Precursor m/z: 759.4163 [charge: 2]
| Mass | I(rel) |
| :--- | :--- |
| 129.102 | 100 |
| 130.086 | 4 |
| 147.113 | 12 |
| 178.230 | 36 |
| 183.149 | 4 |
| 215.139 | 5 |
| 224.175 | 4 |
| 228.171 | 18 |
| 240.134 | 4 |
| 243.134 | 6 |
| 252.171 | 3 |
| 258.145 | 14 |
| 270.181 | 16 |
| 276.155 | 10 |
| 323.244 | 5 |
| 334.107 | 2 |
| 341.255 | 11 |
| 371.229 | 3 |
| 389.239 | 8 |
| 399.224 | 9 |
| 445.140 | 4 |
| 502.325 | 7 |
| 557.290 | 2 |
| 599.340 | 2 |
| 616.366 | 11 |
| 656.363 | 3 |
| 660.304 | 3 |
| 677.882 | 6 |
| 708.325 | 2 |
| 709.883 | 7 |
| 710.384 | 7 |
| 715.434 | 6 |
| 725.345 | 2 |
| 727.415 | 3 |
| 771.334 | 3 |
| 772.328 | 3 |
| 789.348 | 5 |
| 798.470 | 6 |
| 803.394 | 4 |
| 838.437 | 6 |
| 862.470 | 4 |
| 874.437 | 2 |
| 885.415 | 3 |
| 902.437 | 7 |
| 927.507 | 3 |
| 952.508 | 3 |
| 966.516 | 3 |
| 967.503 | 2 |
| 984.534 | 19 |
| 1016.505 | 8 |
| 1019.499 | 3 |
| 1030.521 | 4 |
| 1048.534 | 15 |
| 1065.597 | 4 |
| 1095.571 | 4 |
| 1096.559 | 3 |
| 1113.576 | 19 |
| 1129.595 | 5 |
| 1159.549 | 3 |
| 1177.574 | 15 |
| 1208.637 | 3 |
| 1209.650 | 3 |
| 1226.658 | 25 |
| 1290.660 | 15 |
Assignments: 147.113 y1; 276.155 y2; 389.239 y3; 502.325 y4; 616.366 y5; 715.434 y6; 862.470 y7; 1048.534 y9; 1177.574 y10; 1290.660 y11; 709.883 y12^2; 228.171 b2; 341.255 b3; 656.363 b6; 803.394 b7; 1016.505 b9; 1129.595 b10; 129.102 y1-H2O; 130.086 y1-NH3; 258.145 y2-H2O; 371.229 y3-H2O; 599.340 y5-NH3; 798.470 y7-CH4SO; 984.534 y9-CH4SO; 1030.521 y9-H2O; 1113.576 y10-CH4SO; 1226.658 y11-CH4SO; 677.882 y12-CH4SO^2; 323.244 b3-H2O; 952.508 b9-CH4SO; 1065.597 b10-CH4SO; 727.415 parent-CH4SO^2; 334.107 internal-GEM(+15.99); 710.384 y12^2+i
Ranking: {"VKLEGEM(+15.99)VNLLEK": "secure"}
Calculated monoisotopic mass: 1516.8171 Da
Cleavages seen: 11 of 12
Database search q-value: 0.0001
Order taken from the database: G5-E6

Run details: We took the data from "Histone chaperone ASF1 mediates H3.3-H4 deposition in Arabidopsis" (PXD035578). Source organism: Arabidopsis thaliana. Sample details: strain: Col-0; method: IP-MS, 140 min gradient, Orbitrap. The digestion used trypsin. Fragmentation technique: HCD.